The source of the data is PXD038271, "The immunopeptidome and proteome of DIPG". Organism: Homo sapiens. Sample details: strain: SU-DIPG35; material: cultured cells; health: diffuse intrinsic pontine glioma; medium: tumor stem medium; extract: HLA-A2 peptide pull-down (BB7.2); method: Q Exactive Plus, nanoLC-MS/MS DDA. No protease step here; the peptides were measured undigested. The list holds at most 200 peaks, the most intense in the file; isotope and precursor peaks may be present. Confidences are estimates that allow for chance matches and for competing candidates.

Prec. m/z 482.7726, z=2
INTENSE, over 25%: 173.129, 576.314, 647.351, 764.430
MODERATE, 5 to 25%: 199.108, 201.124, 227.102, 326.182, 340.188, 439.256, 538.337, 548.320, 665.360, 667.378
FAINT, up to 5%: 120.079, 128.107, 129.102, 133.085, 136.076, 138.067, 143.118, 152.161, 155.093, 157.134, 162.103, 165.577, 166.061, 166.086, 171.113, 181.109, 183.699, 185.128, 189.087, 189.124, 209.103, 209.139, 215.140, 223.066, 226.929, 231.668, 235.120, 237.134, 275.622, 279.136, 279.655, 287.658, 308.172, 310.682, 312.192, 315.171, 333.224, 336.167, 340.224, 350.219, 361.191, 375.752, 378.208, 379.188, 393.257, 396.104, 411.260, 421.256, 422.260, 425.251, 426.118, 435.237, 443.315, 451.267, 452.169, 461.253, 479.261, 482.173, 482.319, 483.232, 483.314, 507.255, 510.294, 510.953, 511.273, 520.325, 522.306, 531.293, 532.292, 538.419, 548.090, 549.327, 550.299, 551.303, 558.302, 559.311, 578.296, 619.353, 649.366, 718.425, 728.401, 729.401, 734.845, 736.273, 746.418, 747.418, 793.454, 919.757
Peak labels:
189.124  y2
326.182  y3
425.251  y4
538.337  y5
667.378  y6
764.430  y7
201.124  b2
171.113  y2-H2O
308.172  y3-H2O
649.366  y6-H2O
746.418  y7-H2O
173.129  a2
181.109  HA-CO internal
199.108  PE-CO internal
209.103  HA internal
209.139  VH-CO internal
227.102  PE internal
237.134  VH internal
340.188  LPE internal
350.219  LVH internal
421.256  LVHA internal
439.256  PELV internal
479.261  ELVH internal
576.314  PELVH internal
647.351  PELVHA internal
422.260  LVHA internal isotope
747.418  y7-H2O isotope
Likeliest peptide: SLPELVHAV - 99%
Mods: none
Molecular formula: C44H73N11O13
Calculated monoisotopic mass: 963.5389 Da
Precursor mass error: -8.6 ppm
Share of listed intensity explained: 85%
Backbone bonds with an ion: 6 of 8
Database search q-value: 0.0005
Protein's organism: Homo sapiens
Neutral mass: 963.531 Da